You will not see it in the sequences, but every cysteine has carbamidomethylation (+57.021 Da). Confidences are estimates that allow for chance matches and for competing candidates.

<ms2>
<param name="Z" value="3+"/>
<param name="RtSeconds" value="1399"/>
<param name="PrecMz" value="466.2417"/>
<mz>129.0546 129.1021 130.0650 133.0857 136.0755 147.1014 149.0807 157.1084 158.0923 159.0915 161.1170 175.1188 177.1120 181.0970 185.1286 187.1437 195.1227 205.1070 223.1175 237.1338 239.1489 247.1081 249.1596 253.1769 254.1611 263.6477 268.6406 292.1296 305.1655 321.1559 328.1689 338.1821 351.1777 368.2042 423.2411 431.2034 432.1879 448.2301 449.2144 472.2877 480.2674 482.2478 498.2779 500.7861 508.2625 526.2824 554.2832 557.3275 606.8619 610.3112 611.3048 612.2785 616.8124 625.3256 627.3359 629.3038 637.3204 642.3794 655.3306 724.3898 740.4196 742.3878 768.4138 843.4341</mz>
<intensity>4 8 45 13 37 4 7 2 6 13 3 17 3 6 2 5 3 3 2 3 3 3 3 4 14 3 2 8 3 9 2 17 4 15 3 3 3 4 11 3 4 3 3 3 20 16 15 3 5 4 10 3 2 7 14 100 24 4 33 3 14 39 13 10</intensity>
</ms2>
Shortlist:
  RPNWTIYQYR 99%
Theoretical neutral mass: 1395.7048 Da | Backbone bonds with an ion: 7 of 9 | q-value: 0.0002 | Protein match: Protein aubergine (aub, O76922) | Organism: Drosophila melanogaster | Neutral mass: 1395.703 Da
What each peak is: [(136.0755, "imm. Y"), (157.1084, "y1-H2O"), (158.0923, "y1-NH3"), (159.0915, "imm. W"), (175.1188, "y1"), (237.1338, "b2-NH3"), (254.1611, "b2"), (268.6406, "b4-H2O++"), (292.1296, "internal-YQ"), (321.1559, "y2-NH3"), (328.1689, "b5++"), (338.1821, "y2"), (351.1777, "b3-NH3"), (368.2042, "b3"), (448.2301, "y3-H2O"), (449.2144, "y3-NH3"), (554.2832, "b4"), (612.2785, "y4-NH3"), (627.3359, "a5"), (629.3038, "y4"), (637.3204, "b5-H2O"), (655.3306, "b5"), (740.4196, "a6"), (742.3878, "y5"), (768.4138, "b6"), (843.4341, "y6")]

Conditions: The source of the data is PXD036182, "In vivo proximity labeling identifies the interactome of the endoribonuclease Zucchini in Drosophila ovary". The specimen is from Drosophila melanogaster. The sample: material: ovary; extract: streptavidin-enriched biotinylated peptides. Proteins were cut into peptides with trypsin. These are HCD spectra acquired on Orbitrap Eclipse.